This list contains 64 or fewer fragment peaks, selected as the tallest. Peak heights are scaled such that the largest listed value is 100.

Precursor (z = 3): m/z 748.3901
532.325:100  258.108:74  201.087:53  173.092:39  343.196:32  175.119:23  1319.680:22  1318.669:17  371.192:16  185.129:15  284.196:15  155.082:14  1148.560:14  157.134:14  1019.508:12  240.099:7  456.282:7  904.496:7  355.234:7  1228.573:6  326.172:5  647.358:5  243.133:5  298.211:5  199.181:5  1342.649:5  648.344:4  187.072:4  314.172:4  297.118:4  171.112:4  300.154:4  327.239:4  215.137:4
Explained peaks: {"internal LA-CO": 157.134, "internal GL": 171.112, "a2": 173.092, "y1": 175.119, "internal LA": 185.129, "internal EG": 187.072, "b2": 201.087, "internal LE-CO": 215.137, "b3-H2O": 240.099, "internal LE": 243.133, "b3": 258.108, "internal GLL": 284.196, "internal LLA": 298.211, "internal EGL": 300.154, "internal ALE": 314.172, "a4": 343.196, "internal GLLA": 355.234, "b4": 371.192, "y4": 532.325, "y5": 647.358, "y7": 904.496, "y8": 1019.508, "y9": 1148.560, "y11": 1318.669, "y11+i": 1319.680}
Peptide call: AEGLLALEQGLEDEKDPFLR
Confidence in the match: almost certain, 99%
Mods: none
Molecular formula: C99H159N25O34
Theoretical neutral mass: 2242.1481 Da
Error: +0.2 ppm
Bond coverage: 10 of 19
Observed mass: 2242.148 Da

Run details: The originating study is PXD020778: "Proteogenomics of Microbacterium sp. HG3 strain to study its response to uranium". The sample analysed here came from Microbacterium sp. Experimental condition: strain: HG3. Enzyme: trypsin. Which instrument? Q Exactive HF.